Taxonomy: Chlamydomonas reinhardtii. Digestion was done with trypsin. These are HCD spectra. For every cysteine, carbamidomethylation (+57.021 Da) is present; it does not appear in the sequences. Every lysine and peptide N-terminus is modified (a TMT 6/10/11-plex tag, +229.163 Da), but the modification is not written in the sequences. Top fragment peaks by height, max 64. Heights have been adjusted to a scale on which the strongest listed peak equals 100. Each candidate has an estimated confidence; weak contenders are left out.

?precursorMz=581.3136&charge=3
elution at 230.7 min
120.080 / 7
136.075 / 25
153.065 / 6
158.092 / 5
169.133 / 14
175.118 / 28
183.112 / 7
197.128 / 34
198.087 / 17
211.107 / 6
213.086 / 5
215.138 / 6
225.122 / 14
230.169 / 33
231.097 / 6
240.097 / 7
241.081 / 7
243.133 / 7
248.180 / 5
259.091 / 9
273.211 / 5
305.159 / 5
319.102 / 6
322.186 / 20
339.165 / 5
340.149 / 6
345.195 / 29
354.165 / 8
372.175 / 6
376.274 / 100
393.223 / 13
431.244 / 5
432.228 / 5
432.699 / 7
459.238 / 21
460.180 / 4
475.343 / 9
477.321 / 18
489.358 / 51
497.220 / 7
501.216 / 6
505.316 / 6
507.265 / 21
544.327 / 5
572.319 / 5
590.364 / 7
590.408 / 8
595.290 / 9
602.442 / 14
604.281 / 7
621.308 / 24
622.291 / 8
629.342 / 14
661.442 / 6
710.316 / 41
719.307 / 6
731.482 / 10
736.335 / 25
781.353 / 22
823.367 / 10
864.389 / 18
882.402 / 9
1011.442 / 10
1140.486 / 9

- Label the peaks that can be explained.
  376.274 → y1
489.358 → y2
710.316 → b4
230.169 → intact tag
345.195 → b1
136.075 → imm(Y)
781.353 → b5
864.389 → b6-H2O
225.122 → int. EL-H2O
602.442 → y3
1011.442 → b7
731.482 → y4
595.290 → b3
882.402 → b6
1140.486 → b8
259.091 → int. EE
354.165 → int. EEL-H2O
243.133 → int. EL
241.081 → int. EE-H2O
231.097 → int. TE
215.138 → int. EL-CO
372.175 → int. EEL
432.228 → b2
213.086 → int. TE-H2O

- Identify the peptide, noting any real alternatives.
  N(deam)SYDATEELIK (confidence 0.99)